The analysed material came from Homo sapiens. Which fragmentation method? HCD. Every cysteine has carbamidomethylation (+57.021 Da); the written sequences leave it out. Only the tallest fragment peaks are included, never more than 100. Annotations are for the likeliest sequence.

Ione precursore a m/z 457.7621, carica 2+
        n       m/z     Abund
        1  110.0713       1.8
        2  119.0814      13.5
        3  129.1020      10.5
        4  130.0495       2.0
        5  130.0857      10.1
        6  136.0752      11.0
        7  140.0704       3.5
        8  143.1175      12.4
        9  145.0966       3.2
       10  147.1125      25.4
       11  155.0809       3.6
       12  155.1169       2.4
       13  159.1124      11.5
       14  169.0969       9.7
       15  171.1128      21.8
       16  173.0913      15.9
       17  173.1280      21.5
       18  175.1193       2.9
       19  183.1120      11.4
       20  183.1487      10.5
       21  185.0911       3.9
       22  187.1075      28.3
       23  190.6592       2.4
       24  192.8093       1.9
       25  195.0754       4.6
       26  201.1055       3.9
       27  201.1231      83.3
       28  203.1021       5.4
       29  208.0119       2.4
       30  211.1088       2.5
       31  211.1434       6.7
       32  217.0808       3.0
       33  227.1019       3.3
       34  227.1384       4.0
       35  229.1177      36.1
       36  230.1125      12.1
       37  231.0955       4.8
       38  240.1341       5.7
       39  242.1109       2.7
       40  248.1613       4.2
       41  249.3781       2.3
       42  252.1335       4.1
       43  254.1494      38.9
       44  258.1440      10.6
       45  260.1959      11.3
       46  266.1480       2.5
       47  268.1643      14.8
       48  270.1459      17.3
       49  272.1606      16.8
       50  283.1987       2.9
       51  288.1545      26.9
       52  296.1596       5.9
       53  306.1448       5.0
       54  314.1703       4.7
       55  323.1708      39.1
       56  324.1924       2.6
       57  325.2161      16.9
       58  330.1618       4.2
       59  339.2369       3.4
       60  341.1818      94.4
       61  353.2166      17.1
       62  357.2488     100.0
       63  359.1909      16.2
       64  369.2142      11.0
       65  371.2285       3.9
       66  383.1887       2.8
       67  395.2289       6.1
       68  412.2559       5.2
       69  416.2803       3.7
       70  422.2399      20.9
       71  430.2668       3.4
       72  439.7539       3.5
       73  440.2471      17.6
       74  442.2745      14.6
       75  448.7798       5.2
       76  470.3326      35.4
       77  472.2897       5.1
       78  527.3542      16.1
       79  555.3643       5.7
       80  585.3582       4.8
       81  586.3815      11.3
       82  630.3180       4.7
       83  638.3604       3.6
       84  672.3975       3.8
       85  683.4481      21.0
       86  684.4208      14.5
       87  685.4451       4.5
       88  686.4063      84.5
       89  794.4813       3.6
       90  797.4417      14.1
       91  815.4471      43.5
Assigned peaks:
357.25 y3
686.41 y6
201.12 a2
815.45 y7
229.12 b2
470.33 y4
147.11 y1
797.44 y7-H2O
260.20 y2
129.10 y1-H2O
130.09 y1-NH3
585.36 y5
330.16 b3
339.24 y3-H2O
211.11 b2-H2O
Possible peptides:
* VETDIPLK | firm, 99%
Mods: none; Molecular formula: C41H71N9O14; Bonds covered: 7 of 7; Observed mass: 913.510 Da; Order taken from the database: none